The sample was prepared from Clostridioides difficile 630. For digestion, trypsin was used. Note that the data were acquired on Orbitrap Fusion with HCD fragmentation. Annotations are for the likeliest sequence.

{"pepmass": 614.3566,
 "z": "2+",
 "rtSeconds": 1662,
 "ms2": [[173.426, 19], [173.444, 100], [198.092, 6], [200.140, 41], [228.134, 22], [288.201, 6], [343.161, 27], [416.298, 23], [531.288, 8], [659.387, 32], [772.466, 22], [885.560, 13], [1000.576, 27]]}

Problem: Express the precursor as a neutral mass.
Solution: The value is 1226.699 Da, the product of (m/z − 1.00728) and 2.

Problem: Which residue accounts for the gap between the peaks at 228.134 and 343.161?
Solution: The interval measures 115.027 and matches aspartate (D), residue mass 115.027.

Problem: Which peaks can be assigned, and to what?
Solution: 200.140 a2, 228.134 b2, 343.161 b3, 416.298 y3, 659.387 y6, 772.466 y7, 885.560 y8, 1000.576 y9

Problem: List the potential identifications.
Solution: NIDLIGADLRK
Confidence in the match: very strong, 99%

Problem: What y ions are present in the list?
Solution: y3, y6, y7, y8 and y9.